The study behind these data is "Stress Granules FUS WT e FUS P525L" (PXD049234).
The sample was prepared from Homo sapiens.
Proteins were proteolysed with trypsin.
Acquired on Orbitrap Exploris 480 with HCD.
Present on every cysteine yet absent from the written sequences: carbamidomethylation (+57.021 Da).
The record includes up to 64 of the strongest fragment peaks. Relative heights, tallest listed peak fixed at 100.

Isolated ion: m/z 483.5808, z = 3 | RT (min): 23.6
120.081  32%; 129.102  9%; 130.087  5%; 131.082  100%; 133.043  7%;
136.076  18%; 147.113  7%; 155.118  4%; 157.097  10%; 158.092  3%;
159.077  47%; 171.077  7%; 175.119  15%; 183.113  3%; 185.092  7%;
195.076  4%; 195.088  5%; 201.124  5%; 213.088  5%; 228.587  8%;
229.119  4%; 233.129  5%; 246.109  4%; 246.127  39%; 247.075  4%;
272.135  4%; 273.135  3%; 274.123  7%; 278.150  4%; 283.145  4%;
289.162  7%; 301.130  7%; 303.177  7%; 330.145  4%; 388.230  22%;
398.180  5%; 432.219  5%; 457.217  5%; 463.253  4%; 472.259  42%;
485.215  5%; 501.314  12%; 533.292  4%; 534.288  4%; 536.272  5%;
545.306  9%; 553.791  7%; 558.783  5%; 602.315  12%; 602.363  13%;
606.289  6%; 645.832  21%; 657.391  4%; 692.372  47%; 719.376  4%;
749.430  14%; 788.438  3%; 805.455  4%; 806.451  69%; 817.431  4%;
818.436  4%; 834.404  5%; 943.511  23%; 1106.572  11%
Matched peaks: y1 +R = 175.119, y2 +N = 289.162, y3 +V = 388.230, y4 +I = 501.314, y5 +T = 602.363, y6 +F = 749.430, y7 +G = 806.451, y8 +H = 943.511, y8^2+ = 472.259, y9 +Y = 1106.572, y9^2+ = 553.791, y10^2+ +P = 602.315, y11^2+ +S = 645.832, b2 +SA = 159.077, b3 +S = 246.109, y1-17 = 158.092, y2-17 = 272.135, y7-18 = 788.438, y8-18^2+ = 463.253, a2 = 131.082, SP-28 internal = 157.097, SP internal = 185.092, HG internal = 195.088, YH-28 internal = 273.135, YH internal = 301.130, PYH internal = 398.180, SPYH internal = 485.215, immonium F = 120.081, immonium Y = 136.076
Candidate peptides:
1. SASPYHGFTIVNR (99%)
Modified residues: none; Elemental formula: C65H97N19O19; Theoretical neutral mass: 1447.7208 Da; Share of listed intensity explained: 67%; Backbone bonds with an ion: 11 of 12; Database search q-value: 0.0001; Protein: mRNA-decapping enzyme 1A (DCP1A, Q9NPI6); Location: 60-72; Organism: Homo sapiens